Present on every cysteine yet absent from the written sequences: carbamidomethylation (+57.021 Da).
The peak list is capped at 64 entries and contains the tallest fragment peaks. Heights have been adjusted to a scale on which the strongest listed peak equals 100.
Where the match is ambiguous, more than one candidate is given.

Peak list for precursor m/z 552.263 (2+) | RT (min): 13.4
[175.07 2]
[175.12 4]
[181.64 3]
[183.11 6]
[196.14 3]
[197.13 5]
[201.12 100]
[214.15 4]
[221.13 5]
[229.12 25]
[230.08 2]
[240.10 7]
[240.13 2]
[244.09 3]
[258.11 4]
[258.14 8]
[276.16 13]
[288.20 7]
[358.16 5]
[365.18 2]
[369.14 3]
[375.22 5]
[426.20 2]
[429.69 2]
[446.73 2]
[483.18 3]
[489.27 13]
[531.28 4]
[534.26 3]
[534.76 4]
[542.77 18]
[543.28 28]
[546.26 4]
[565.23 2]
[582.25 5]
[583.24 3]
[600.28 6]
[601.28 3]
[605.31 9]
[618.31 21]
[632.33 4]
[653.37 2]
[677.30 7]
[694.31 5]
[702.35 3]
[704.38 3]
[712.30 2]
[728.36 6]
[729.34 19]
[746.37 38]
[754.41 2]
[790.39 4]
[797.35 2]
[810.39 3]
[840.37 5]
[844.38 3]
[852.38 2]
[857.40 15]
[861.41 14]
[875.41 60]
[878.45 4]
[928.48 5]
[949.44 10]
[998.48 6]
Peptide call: DLEQENVEK 0.99
Mods: none
Elemental formula: C45H74N12O20
Intensity explained: 60%
Backbone bonds with an ion: 6 of 8
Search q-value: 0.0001
From protein: Tropomyosin-1 (TPM1, P17536)
Protein's organism: Saccharomyces cerevisiae
Observed mass: 1102.511 Da
Residues whose order the peaks leave open: D1-L2, E8-K9
Marked peaks: 201.12 is a2; 229.12 is b2; 240.10 is internal-EQ-H2O; 244.09 is internal-EN; 258.11 is internal-EQ; 258.14 is y2-H2O; 276.16 is y2; 358.16 is b3; 375.22 is y3; 429.69 is y7-NH3(2+); 489.27 is y4; 601.28 is y5-NH3; 618.31 is y5; 728.36 is y6-H2O; 729.34 is y6-NH3; 746.37 is y6; 857.40 is y7-H2O; 875.41 is y7

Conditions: Organism(s): Saccharomyces cerevisiae. Sample details: strain: BY4741; material: isolated vacuoles; genotype: vps35 deletion; time: stationary phase. The proteins underwent trypsin digestion. Instrument: Orbitrap Eclipse (fragmentation by HCD).